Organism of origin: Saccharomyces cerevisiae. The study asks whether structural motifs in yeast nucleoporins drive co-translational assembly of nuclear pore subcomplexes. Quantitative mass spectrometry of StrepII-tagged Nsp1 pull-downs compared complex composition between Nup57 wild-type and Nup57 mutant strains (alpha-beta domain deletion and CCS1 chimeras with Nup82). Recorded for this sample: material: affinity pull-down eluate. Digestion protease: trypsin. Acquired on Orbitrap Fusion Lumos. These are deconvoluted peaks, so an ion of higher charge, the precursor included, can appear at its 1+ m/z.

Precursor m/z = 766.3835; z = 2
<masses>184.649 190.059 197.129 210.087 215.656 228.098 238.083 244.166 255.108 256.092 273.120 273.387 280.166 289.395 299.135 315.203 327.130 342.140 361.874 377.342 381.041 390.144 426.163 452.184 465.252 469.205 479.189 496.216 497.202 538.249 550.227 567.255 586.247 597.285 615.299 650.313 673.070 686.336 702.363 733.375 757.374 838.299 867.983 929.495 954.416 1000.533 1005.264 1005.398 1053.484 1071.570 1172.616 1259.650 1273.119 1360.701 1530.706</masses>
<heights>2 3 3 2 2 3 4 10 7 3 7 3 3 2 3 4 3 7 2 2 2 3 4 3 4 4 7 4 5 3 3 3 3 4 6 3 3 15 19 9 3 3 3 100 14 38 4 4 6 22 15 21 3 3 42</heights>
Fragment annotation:
m/z 244.166: y2 +PK
m/z 315.203: y3 +A
m/z 733.375: y7
m/z 929.495: y9 +PV
m/z 465.252: y9^2
m/z 1000.533: y10 +A
m/z 1071.570: y11 +A
m/z 1172.616: y12 +T
m/z 1259.650: y13 +S
m/z 1360.701: y14 +T
m/z 273.120: b3 +NGT
m/z 615.299: y6-17
m/z 255.108: b3-18
m/z 256.092: b3-17
m/z 342.140: b4-18
m/z 586.247: b7-17
m/z 757.374: precursor-18^2
m/z 197.129: internal-PV
Leading candidate: NGTSTAAPVTSTEAPK - high
Elemental formula: C63H106N18O26 | Calculated mass: 1530.7526 Da | Protein: Covalently-linked cell wall protein 12 (CCW12, Q12127) | Residues: 81-96 | Stretches of unproven order: N1-G2, P8-V9, T10-E13, P15-K16